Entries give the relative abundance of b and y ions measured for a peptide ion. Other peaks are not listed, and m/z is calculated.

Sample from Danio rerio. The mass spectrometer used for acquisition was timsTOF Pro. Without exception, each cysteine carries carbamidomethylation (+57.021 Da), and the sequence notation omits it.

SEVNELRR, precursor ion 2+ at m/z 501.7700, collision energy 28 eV
```text
m/z 217.08 intensiteit 892 "b2"
m/z 316.15 intensiteit 910 "b3"
m/z 331.22 intensiteit 553 "y2"
m/z 430.19 intensiteit 999 "b4"
m/z 444.30 intensiteit 482 "y3"
m/z 559.24 intensiteit 178 "b5"
m/z 573.35 intensiteit 392 "y4"
m/z 672.32 intensiteit 392 "b6"
m/z 687.39 intensiteit 535 "y5"
m/z 786.46 intensiteit 410 "y6"
m/z 828.42 intensiteit 731 "b7"
m/z 915.50 intensiteit 161 "y7"
```

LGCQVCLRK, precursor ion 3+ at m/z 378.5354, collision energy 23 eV
```text
m/z 288.67 intensiteit 170 "y4^2+"
m/z 303.21 intensiteit 409 "y2"
m/z 331.14 intensiteit 102 "b3"
m/z 402.23 intensiteit 233 "y6^2+"
m/z 416.30 intensiteit 636 "y3"
m/z 459.20 intensiteit 114 "b4"
m/z 482.25 intensiteit 250 "y7^2+"
m/z 494.25 intensiteit 278 "b8^2+"
m/z 510.76 intensiteit 380 "y8^2+"
m/z 576.33 intensiteit 999 "y4"
m/z 675.40 intensiteit 636 "y5"
m/z 803.46 intensiteit 511 "y6"
```

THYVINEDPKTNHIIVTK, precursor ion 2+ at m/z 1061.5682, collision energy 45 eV
```text
m/z 239.11 intensiteit 161 "b2"
m/z 248.16 intensiteit 65 "y2"
m/z 347.23 intensiteit 285 "y3"
m/z 402.18 intensiteit 999 "b3"
m/z 460.31 intensiteit 291 "y4"
m/z 501.25 intensiteit 738 "b4"
m/z 573.40 intensiteit 131 "y5"
m/z 614.33 intensiteit 583 "b5"
m/z 710.46 intensiteit 119 "y6"
m/z 728.37 intensiteit 208 "b6"
m/z 824.50 intensiteit 178 "y7"
m/z 857.42 intensiteit 285 "b7"
m/z 925.55 intensiteit 161 "y8"
m/z 972.44 intensiteit 309 "b8"
m/z 1053.64 intensiteit 59 "y9"
m/z 1150.69 intensiteit 54 "y10"
m/z 1265.72 intensiteit 333 "y11"
```

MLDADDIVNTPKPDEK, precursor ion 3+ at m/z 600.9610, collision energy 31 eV
```text
m/z 360.16 intensiteit 255 "b3"
m/z 391.18 intensiteit 479 "y3"
m/z 488.24 intensiteit 999 "y4"
m/z 628.33 intensiteit 367 "y11^2+"
m/z 713.38 intensiteit 92 "y6"
m/z 774.33 intensiteit 265 "b7"
m/z 778.88 intensiteit 612 "y14^2+"
m/z 814.43 intensiteit 285 "y7"
m/z 873.40 intensiteit 367 "b8"
m/z 928.47 intensiteit 92 "y8"
m/z 1027.54 intensiteit 122 "y9"
```

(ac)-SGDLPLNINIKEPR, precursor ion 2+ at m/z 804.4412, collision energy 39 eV
```text
m/z 272.17 intensiteit 427 "y2"
m/z 302.10 intensiteit 999 "b3"
m/z 401.21 intensiteit 746 "y3"
m/z 415.18 intensiteit 442 "b4"
m/z 512.24 intensiteit 261 "b5"
m/z 529.31 intensiteit 514 "y4"
m/z 625.32 intensiteit 145 "b6"
m/z 642.39 intensiteit 130 "y5"
m/z 739.36 intensiteit 695 "b7"
m/z 756.44 intensiteit 166 "y6"
m/z 852.45 intensiteit 362 "b8"
m/z 869.52 intensiteit 145 "y7"
m/z 983.56 intensiteit 275 "y8"
m/z 1079.57 intensiteit 268 "b10"
m/z 1096.65 intensiteit 456 "y9"
m/z 1193.70 intensiteit 65 "y10"
```

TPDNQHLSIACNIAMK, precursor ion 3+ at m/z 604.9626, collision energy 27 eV
```text
m/z 278.15 intensiteit 99 "y2"
m/z 347.15 intensiteit 320 "b6^2+"
m/z 349.19 intensiteit 572 "y3"
m/z 368.68 intensiteit 366 "y6^2+"
m/z 403.69 intensiteit 297 "b7^2+"
m/z 404.20 intensiteit 313 "y7^2+"
m/z 447.21 intensiteit 762 "b8^2+"
m/z 460.74 intensiteit 343 "y8^2+"
m/z 462.27 intensiteit 69 "y4"
m/z 503.75 intensiteit 999 "b9^2+"
m/z 504.25 intensiteit 267 "y9^2+"
m/z 539.27 intensiteit 343 "b10^2+"
m/z 556.24 intensiteit 175 "b5"
m/z 560.80 intensiteit 343 "y10^2+"
m/z 576.32 intensiteit 343 "y5"
m/z 619.29 intensiteit 297 "b11^2+"
m/z 629.33 intensiteit 359 "y11^2+"
m/z 676.31 intensiteit 351 "b12^2+"
m/z 693.30 intensiteit 473 "b6"
m/z 736.35 intensiteit 183 "y6"
m/z 807.39 intensiteit 541 "y7"
m/z 807.89 intensiteit 679 "y14^2+"
m/z 856.42 intensiteit 320 "y15^2+"
m/z 893.41 intensiteit 175 "b8"
m/z 920.47 intensiteit 282 "y8"
m/z 1007.50 intensiteit 420 "y9"
m/z 1120.59 intensiteit 84 "y10"
```

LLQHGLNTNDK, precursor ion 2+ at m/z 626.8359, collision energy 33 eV
```text
m/z 227.18 intensiteit 470 "b2"
m/z 262.14 intensiteit 999 "y2"
m/z 355.23 intensiteit 210 "b3"
m/z 376.18 intensiteit 579 "y3"
m/z 477.23 intensiteit 699 "y4"
m/z 492.29 intensiteit 749 "b4"
m/z 549.31 intensiteit 719 "b5"
m/z 591.27 intensiteit 480 "y5"
m/z 662.40 intensiteit 440 "b6"
m/z 704.36 intensiteit 90 "y6"
m/z 761.38 intensiteit 939 "y7"
m/z 776.44 intensiteit 589 "b7"
m/z 877.49 intensiteit 200 "b8"
m/z 898.44 intensiteit 739 "y8"
m/z 991.53 intensiteit 400 "b9"
m/z 1026.50 intensiteit 110 "y9"
m/z 1106.56 intensiteit 90 "b10"
```

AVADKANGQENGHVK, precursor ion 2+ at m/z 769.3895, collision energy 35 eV
```text
m/z 242.15 intensiteit 216 "b3"
m/z 246.18 intensiteit 383 "y2"
m/z 357.18 intensiteit 491 "b4"
m/z 383.24 intensiteit 216 "y3"
m/z 440.26 intensiteit 258 "y4"
m/z 485.27 intensiteit 92 "b5"
m/z 554.30 intensiteit 100 "y5"
m/z 556.31 intensiteit 599 "b6"
m/z 670.35 intensiteit 999 "b7"
m/z 683.35 intensiteit 308 "y6"
m/z 727.37 intensiteit 216 "b8"
m/z 855.43 intensiteit 316 "b9"
m/z 868.43 intensiteit 183 "y8"
m/z 982.47 intensiteit 341 "y9"
m/z 984.47 intensiteit 266 "b10"
m/z 1053.51 intensiteit 208 "y10"
m/z 1098.52 intensiteit 83 "b11"
m/z 1296.63 intensiteit 75 "y12"
```

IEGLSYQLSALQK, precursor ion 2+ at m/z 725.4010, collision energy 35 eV
```text
m/z 243.13 intensiteit 325 "b2"
m/z 275.17 intensiteit 208 "y2"
m/z 300.16 intensiteit 999 "b3"
m/z 388.26 intensiteit 309 "y3"
m/z 413.24 intensiteit 249 "b4"
m/z 459.29 intensiteit 461 "y4"
m/z 500.27 intensiteit 117 "b5"
m/z 546.32 intensiteit 538 "y5"
m/z 659.41 intensiteit 385 "y6"
m/z 663.33 intensiteit 274 "b6"
m/z 787.47 intensiteit 46 "y7"
m/z 791.39 intensiteit 132 "b7"
m/z 904.48 intensiteit 51 "b8"
m/z 950.53 intensiteit 335 "y8"
m/z 1037.56 intensiteit 177 "y9"
m/z 1150.65 intensiteit 477 "y10"
m/z 1207.67 intensiteit 401 "y11"
m/z 1336.71 intensiteit 46 "y12"
```

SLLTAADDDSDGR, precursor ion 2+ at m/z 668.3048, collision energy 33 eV
```text
m/z 232.14 intensiteit 275 "y2"
m/z 314.21 intensiteit 812 "b3"
m/z 415.26 intensiteit 337 "b4"
m/z 434.20 intensiteit 575 "y4"
m/z 486.29 intensiteit 287 "b5"
m/z 549.23 intensiteit 549 "y5"
m/z 664.25 intensiteit 662 "y6"
m/z 779.28 intensiteit 137 "y7"
m/z 787.38 intensiteit 262 "b8"
m/z 850.32 intensiteit 699 "y8"
m/z 921.35 intensiteit 999 "y9"
m/z 1022.40 intensiteit 837 "y10"
m/z 1135.49 intensiteit 137 "y11"
```

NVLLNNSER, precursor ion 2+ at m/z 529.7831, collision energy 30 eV
```text
m/z 214.12 intensiteit 697 "b2"
m/z 327.20 intensiteit 220 "b3"
m/z 440.29 intensiteit 339 "b4"
m/z 505.24 intensiteit 550 "y4"
m/z 619.28 intensiteit 760 "y5"
m/z 732.36 intensiteit 999 "y6"
m/z 845.45 intensiteit 660 "y7"
m/z 944.52 intensiteit 82 "y8"
```

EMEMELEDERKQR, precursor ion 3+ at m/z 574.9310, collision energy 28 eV
```text
m/z 261.09 intensiteit 233 "b2"
m/z 294.19 intensiteit 240 "y4^2+"
m/z 358.71 intensiteit 999 "y5^2+"
m/z 390.13 intensiteit 390 "b3"
m/z 416.23 intensiteit 89 "y6^2+"
m/z 431.27 intensiteit 219 "y3"
m/z 480.75 intensiteit 855 "y7^2+"
m/z 537.29 intensiteit 575 "y8^2+"
m/z 587.37 intensiteit 62 "y4"
m/z 601.81 intensiteit 910 "y9^2+"
m/z 650.22 intensiteit 274 "b5"
m/z 667.33 intensiteit 828 "y10^2+"
m/z 716.42 intensiteit 240 "y5"
m/z 731.85 intensiteit 705 "y11^2+"
m/z 797.37 intensiteit 246 "y12^2+"
m/z 831.44 intensiteit 150 "y6"
m/z 1202.61 intensiteit 219 "y9"
```

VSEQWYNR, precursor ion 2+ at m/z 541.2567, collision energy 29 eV
```text
m/z 289.16 intensiteit 135 "y2"
m/z 444.21 intensiteit 316 "b4"
m/z 452.23 intensiteit 999 "y3"
m/z 630.29 intensiteit 303 "b5"
m/z 638.30 intensiteit 387 "y4"
m/z 766.36 intensiteit 464 "y5"
m/z 895.41 intensiteit 322 "y6"
m/z 907.39 intensiteit 380 "b7"
m/z 982.44 intensiteit 516 "y7"
```